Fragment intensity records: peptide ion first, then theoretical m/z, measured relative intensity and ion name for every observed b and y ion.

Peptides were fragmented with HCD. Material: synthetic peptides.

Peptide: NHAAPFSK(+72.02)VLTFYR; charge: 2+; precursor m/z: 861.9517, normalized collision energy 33
175.119 / 0.11 y1+
252.109 / 0.88 b2+
323.146 / 0.63 b3+
338.182 / 0.05 y2+
394.183 / 0.30 b4+
586.298 / 0.07 y4+
699.382 / 0.06 y5+
798.451 / 0.06 y6+
1085.599 / 0.06 y8+
1232.667 / 0.07 y9+
1329.720 / 1.00 y10+
1400.757 / 0.41 y11+
1471.794 / 0.39 y12+

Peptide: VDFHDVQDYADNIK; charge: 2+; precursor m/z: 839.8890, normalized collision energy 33
147.113 / 0.56 y1+
215.103 / 0.15 b2+
260.197 / 0.27 y2+
362.171 / 0.03 b3+
374.240 / 0.32 y3+
478.709 / 0.09 b8++
489.267 / 0.28 y4+
499.230 / 0.35 b4+
560.241 / 0.08 b9++
560.304 / 0.25 y5+
614.257 / 0.87 b5+
653.273 / 0.04 b11++
659.307 / 0.73 y11++
713.325 / 0.46 b6+
723.367 / 0.40 y6+
732.841 / 0.22 y12++
766.836 / 0.04 b13++
790.355 / 0.15 y13++
838.394 / 0.35 y7+
841.384 / 0.26 b7+
956.411 / 0.50 b8+
966.453 / 0.38 y8+
1119.474 / 0.22 b9+
1180.548 / 1.00 y10+
1190.511 / 0.12 b10+
1305.538 / 0.28 b11+
1317.607 / 0.18 y11+
1419.581 / 0.33 b12+
1464.675 / 0.05 y12+
1532.665 / 0.06 b13+

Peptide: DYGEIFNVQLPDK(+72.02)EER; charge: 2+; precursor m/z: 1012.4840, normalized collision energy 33
175.119 / 0.58 y1+
279.098 / 0.43 b2+
304.162 / 0.21 y2+
336.119 / 0.35 b3+
465.162 / 0.38 b4+
633.320 / 0.62 y4+
845.400 / 1.00 y6+
958.484 / 0.40 y7+
1086.543 / 0.43 y8+
1185.611 / 0.25 y9+
1299.654 / 0.40 y10+
1446.722 / 0.53 y11+
1559.806 / 0.08 y12+

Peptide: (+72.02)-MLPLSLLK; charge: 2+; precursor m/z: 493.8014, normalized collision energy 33
147.113 / 0.09 y1+
204.069 / 0.20 b1+
260.197 / 0.09 y2+
317.153 / 0.04 b2+
335.729 / 0.41 y6++
373.281 / 0.07 y3+
460.313 / 0.26 y4+
573.397 / 0.15 y5+
670.450 / 1.00 y6+
783.534 / 0.11 y7+

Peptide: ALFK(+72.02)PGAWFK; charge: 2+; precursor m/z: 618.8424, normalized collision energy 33
147.113 / 0.09 y1+
185.128 / 0.16 b2+
294.181 / 0.07 y2+
332.197 / 0.03 b3+
353.190 / 0.01 y6++
453.248 / 0.04 y7++
480.261 / 0.09 y3+
526.782 / 0.01 y8++
532.313 / 0.02 b4+
551.298 / 0.03 y4+
608.319 / 0.05 y5+
705.372 / 1.00 y6+
905.488 / 0.14 y7+
1052.556 / 0.10 y8+

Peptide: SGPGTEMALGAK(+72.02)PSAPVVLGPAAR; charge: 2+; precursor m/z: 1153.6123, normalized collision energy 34
175.119 / 0.12 y1+
242.114 / 0.01 b3+
414.246 / 0.04 y4+
471.267 / 0.13 y5+
529.225 / 0.03 b6+
584.352 / 0.07 y6+
660.266 / 0.02 b7+
683.420 / 0.04 y7+
731.303 / 0.06 b8+
844.387 / 0.02 b9+
879.541 / 0.16 y9+
950.578 / 0.03 y10+
972.445 / 0.03 b11+
1037.610 / 0.04 y11+
1134.663 / 1.00 y12+
1172.562 / 0.03 b12+
1334.779 / 0.24 y13+
1405.816 / 0.12 y14+
1462.838 / 0.53 y15+
1575.922 / 0.20 y16+
1646.959 / 0.13 y17+
1777.999 / 0.06 y18+

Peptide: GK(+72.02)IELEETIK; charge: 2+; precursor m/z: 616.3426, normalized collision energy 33
147.113 / 0.38 y1+
258.145 / 1.00 b2+
260.197 / 0.30 y2+
361.245 / 0.15 y3+
371.229 / 0.15 b3+
490.287 / 0.12 y4+
500.271 / 0.03 b4+
619.330 / 0.13 y5+
732.414 / 0.26 y6+
742.398 / 0.01 b6+
861.456 / 0.60 y7+
974.540 / 0.75 y8+

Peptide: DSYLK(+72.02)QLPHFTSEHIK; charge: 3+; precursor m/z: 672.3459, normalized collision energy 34
147.113 / 0.26 y1+
203.066 / 0.10 b2+
260.197 / 0.16 y2+
366.130 / 0.18 b3+
397.256 / 0.11 y3+
479.214 / 0.03 b4+
499.756 / 0.20 y8++
526.298 / 0.03 y4+
548.283 / 0.34 y9++
604.825 / 0.06 y10++
613.330 / 0.07 y5+
651.330 / 0.04 b10++
668.854 / 0.09 y11++
679.330 / 0.03 b5+
714.378 / 0.18 y6+
768.912 / 0.47 y12++
825.454 / 0.22 y13++
861.446 / 0.29 y7+
906.986 / 0.06 y14++
920.472 / 0.05 b7+
998.505 / 0.16 y8+
1095.558 / 1.00 y9+
1208.642 / 0.15 y10+
1336.701 / 0.06 y11+

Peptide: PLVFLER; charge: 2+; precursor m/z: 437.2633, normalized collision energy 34
175.119 / 0.40 y1+
211.144 / 0.43 b2+
304.162 / 0.05 y2+
310.213 / 0.05 b3+
417.246 / 0.11 y3+
564.314 / 0.53 y4+
663.382 / 1.00 y5+
776.466 / 0.61 y6+

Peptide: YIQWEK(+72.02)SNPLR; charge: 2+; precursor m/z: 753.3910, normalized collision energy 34
175.119 / 0.36 y1+
277.155 / 0.16 b2+
385.256 / 0.21 y3+
405.213 / 0.23 b3+
499.299 / 0.18 y4+
586.331 / 0.40 y5+
786.447 / 0.43 y6+
915.489 / 0.65 y7+
1101.569 / 1.00 y8+
1229.627 / 0.52 y9+

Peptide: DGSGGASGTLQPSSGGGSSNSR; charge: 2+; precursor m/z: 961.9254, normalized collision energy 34
175.119 / 0.06 y1+
262.151 / 0.02 y2+
374.131 / 0.01 b5+
376.194 / 0.01 y3+
445.168 / 0.03 b6+
463.226 / 0.01 y4+
496.723 / 0.01 y11++
532.200 / 0.03 b7+
550.258 / 0.02 y5+
589.221 / 0.01 b8+
607.279 / 0.02 y6+
664.301 / 0.03 y7+
690.269 / 0.03 b9+
721.322 / 0.07 y8+
775.364 / 0.01 y17++
803.353 / 0.02 b10+
808.354 / 0.06 y9+
895.386 / 0.07 y10+
931.412 / 0.02 b11+
992.439 / 1.00 y11+
1120.498 / 0.20 y12+
1233.582 / 0.09 y13+
1334.630 / 0.05 y14+
1391.651 / 0.08 y15+
1478.683 / 0.08 y16+
1549.720 / 0.01 y17+

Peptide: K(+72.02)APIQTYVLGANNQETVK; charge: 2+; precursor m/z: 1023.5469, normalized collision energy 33
147.113 / 0.14 y1+
272.160 / 0.47 b2+
347.229 / 0.16 y3+
369.213 / 0.36 b3+
476.271 / 0.07 y4+
482.297 / 0.13 b4+
604.330 / 0.10 y5+
718.373 / 0.17 y6+
832.416 / 0.25 y7+
874.467 / 0.08 b7+
903.453 / 0.26 y8+
960.474 / 1.00 y9+
1073.559 / 0.83 y10+
1172.627 / 0.61 y11+
1335.690 / 0.36 y12+
1436.738 / 0.45 y13+
1564.797 / 0.17 y14+
1774.933 / 0.17 y16+

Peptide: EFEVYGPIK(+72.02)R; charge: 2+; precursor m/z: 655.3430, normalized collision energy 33
175.119 / 0.11 y1+
277.118 / 0.19 b2+
321.700 / 0.02 y5++
375.235 / 0.05 y2+
403.232 / 0.03 y6++
406.161 / 0.20 b3+
488.319 / 0.01 y3+
505.229 / 0.02 b4+
585.372 / 0.22 y4+
642.393 / 0.73 y5+
805.457 / 1.00 y6+
904.525 / 0.33 y7+
1033.568 / 0.23 y8+
1180.636 / 0.01 y9+

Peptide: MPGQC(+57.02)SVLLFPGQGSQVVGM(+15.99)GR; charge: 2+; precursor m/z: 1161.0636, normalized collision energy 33
175.119 / 0.07 y1+
232.140 / 0.08 y2+
414.181 / 0.19 b4+
436.197 / 0.16 y4+
906.446 / 0.11 y9+
1091.526 / 0.10 y11+
1188.579 / 1.00 y12+
1335.647 / 0.43 y13+
1448.731 / 0.10 y14+
1561.816 / 0.15 y15+